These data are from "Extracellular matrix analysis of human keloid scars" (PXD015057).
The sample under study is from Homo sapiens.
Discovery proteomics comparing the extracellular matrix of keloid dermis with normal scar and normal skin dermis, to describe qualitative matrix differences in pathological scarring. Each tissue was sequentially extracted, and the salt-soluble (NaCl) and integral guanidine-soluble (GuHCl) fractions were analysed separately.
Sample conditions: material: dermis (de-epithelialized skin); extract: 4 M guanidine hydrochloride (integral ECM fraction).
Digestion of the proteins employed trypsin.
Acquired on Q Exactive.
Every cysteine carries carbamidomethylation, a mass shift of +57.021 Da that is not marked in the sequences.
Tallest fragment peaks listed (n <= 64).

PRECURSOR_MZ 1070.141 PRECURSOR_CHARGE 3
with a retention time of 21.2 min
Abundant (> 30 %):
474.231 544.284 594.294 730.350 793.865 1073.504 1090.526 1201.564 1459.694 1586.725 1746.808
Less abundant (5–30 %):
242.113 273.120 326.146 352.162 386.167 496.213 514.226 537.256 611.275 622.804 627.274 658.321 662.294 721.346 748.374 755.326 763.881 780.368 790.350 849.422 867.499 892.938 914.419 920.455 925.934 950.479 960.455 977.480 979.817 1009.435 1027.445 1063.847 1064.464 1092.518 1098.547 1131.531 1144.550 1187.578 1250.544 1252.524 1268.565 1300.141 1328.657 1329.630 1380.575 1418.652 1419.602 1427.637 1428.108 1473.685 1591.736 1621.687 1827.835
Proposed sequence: GANGAPGNDGAKGDAGAP(ox)GAP(ox)GSQGAP(ox)GLQGMP(ox)GER
Posterior probability: 0.35
Fragment annotation: [(242.113, "int GAP(ox)"), (273.120, "int GSQ"), (386.167, "int P(ox)GSQ"), (474.231, "y4"), (514.226, "int P(ox)GSQGA"), (537.256, "y10++"), (627.274, "b15++"), (662.294, "y6"), (790.350, "y7"), (793.865, "y16++"), (914.419, "y19++"), (960.455, "y9"), (1064.464, "prec-NH3+++"), (1073.504, "y10"), (1144.550, "y11"), (1201.564, "y12"), (1329.630, "y13"), (1473.685, "y15"), (1586.725, "y16"), (1827.835, "y19")]